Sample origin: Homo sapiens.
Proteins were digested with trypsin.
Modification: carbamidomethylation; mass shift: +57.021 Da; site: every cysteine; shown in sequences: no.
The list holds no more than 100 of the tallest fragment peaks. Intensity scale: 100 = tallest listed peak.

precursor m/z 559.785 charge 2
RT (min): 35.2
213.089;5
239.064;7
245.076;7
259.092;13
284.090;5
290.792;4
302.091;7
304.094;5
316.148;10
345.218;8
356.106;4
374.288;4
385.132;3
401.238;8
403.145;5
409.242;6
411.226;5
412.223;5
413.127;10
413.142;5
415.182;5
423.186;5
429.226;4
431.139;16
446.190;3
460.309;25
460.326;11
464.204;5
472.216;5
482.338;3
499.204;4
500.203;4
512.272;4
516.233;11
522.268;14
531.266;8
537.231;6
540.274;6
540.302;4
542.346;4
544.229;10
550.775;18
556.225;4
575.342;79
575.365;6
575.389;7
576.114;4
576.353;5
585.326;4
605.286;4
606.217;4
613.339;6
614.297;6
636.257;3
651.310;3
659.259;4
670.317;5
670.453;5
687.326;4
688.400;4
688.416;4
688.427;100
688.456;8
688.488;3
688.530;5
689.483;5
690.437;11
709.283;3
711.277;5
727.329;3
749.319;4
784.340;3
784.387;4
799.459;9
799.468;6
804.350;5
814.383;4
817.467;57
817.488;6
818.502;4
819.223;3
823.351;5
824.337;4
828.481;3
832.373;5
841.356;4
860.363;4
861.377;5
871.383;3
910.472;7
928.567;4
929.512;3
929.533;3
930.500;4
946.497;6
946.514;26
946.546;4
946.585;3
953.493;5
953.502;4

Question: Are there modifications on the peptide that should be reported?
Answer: Modifications to report: none.

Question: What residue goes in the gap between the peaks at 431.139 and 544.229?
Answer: The separation is 113.090, consistent with leucine or isoleucine (L/I) at residue mass 113.084.

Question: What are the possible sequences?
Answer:
* GDEELDSLIK - high

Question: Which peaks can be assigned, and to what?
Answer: 245.08 (internal-DE); 259.09 (internal-EE); 284.09 (b3-H2O+); 403.15 (a4+); 409.24 (y7++); 413.13 (b4-H2O+); 431.14 (b4+); 460.31 (y4+); 516.23 (a5+); 522.27 (y9-H2O++); 531.27 (y9++); 544.23 (b5+); 550.78 (p-H2O++); 575.34 (y5+); 659.26 (b6+); 688.43 (y6+); 799.46 (y7-H2O+); 817.47 (y7+); 841.36 (b8-H2O+); 946.51 (y8+)

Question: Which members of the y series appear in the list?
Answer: y4, y5, y6, y7, y8 and y9.